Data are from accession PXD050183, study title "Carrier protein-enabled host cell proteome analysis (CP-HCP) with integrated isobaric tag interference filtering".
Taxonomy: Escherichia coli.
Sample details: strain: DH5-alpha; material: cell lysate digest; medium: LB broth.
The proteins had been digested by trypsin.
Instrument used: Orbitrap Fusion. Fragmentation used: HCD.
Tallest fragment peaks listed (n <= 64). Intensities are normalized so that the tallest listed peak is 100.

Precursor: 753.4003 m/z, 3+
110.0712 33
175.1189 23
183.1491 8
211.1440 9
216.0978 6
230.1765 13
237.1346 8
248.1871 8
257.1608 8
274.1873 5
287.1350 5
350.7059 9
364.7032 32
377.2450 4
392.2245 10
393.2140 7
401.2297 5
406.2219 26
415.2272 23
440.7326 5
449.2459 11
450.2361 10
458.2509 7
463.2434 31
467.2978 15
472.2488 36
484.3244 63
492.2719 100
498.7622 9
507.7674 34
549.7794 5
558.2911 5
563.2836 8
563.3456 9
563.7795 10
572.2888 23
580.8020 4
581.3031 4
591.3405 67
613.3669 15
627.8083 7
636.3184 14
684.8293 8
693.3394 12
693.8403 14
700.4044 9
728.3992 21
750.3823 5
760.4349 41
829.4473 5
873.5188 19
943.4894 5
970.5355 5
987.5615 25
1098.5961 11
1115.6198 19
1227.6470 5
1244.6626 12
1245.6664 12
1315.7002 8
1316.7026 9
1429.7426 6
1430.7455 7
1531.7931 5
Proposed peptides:
1. [TMT6plex]-FDVHTNAEQNLFEPIVR, firm
Modifications: a TMT 6/10/11-plex tag on the N-terminus
Monoisotopic mass: 2257.1694 Da
Precursor error: +4.3 ppm
Share of listed intensity explained: 88%
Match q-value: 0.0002
Protein: DNA gyrase subunit B (gyrB, P0AES7)
Location: 649-665
Protein's organism: Escherichia coli
Order not shown by the fragments: P14-I15
Fragment annotation:
110.0712 33 imm H
175.1189 23 y1
183.1491 8 internal-PI-28
211.1440 9 internal-PI
216.0978 6 internal-TN
230.1765 13 unknown
237.1346 8 internal-VH
248.1871 8 unknown
257.1608 8 y2-17
274.1873 5 y2
287.1350 5 internal-TNA
350.7059 9 unknown
364.7032 32 b4^2
377.2450 4 b1
392.2245 10 unknown
393.2140 7 unknown
401.2297 5 unknown
406.2219 26 b5-18^2
415.2272 23 b5^2
440.7326 5 unknown
449.2459 11 unknown
450.2361 10 unknown
458.2509 7 unknown
463.2434 31 b6-18^2
467.2978 15 y4-17
472.2488 36 b6^2
484.3244 63 y4
492.2719 100 b2
498.7622 9 b7-18^2
507.7674 34 b7^2
549.7794 5 unknown
558.2911 5 unknown
563.2836 8 b8-18^2
563.3456 9 a3
563.7795 10 b8-17^2
572.2888 23 b8^2
580.8020 4 unknown
581.3031 4 unknown
591.3405 67 b3
613.3669 15 y5
627.8083 7 b9-17^2
636.3184 14 b9^2
684.8293 8 b10-17^2
693.3394 12 b10^2
693.8403 14 b10^2+i
700.4044 9 a4
728.3992 21 b4
750.3823 5 unknown
760.4349 41 y6
829.4473 5 b5
873.5188 19 y7
943.4894 5 b6
970.5355 5 y8-17
987.5615 25 y8
1098.5961 11 y9-17
1115.6198 19 y9
1227.6470 5 y10-17
1244.6626 12 y10
1245.6664 12 y10+i
1315.7002 8 y11
1316.7026 9 y11+i
1429.7426 6 y12
1430.7455 7 y12+i
1531.7931 5 unknown